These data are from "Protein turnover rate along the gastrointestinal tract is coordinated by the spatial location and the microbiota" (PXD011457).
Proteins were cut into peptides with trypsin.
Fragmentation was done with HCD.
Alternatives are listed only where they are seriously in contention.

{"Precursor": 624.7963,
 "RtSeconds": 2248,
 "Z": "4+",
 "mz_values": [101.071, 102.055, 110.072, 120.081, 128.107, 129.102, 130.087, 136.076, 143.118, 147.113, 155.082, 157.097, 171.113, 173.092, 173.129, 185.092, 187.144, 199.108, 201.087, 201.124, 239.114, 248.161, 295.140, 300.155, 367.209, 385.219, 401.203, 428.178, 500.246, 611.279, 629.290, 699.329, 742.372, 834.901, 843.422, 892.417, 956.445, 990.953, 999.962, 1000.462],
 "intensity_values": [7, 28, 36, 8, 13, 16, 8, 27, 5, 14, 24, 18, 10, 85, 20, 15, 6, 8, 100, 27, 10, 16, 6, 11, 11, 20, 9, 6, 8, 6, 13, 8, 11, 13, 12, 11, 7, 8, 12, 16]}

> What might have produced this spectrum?
- AEVTPSQDGNRTFSYTLEDHTK	0.99

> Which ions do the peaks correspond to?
{"101.071": "imm. Q", "102.055": "imm. E", "110.072": "imm. H", "120.081": "imm. F", "129.102": "y1-18", "130.087": "y1-17", "136.076": "imm. Y", "147.113": "y1", "157.097": "PS-28 internal", "171.113": "TP-28 internal", "173.092": "a2", "173.129": "VT-28 internal", "185.092": "PS internal", "199.108": "TP internal", "201.087": "b2", "201.124": "VT internal", "239.114": "HT internal", "248.161": "y2", "300.155": "b3", "367.209": "y3-18", "385.219": "y3", "401.203": "b4", "428.178": "PSQD internal", "500.246": "y4", "611.279": "y5-18", "629.290": "y5", "699.329": "y18(3+)", "742.372": "y6", "834.901": "y14(2+)", "843.422": "y7", "892.417": "y15(2+)", "956.445": "y16(2+)", "990.953": "y17-18(2+)", "999.962": "y17(2+)", "1000.462": "y17(2+) iso1"}

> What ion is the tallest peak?
The identity of the m/z 201.087 peak is b2: the first 2 residues (AE), charge 1+.

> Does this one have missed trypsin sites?
Yes; the enzyme missed 1, after R11.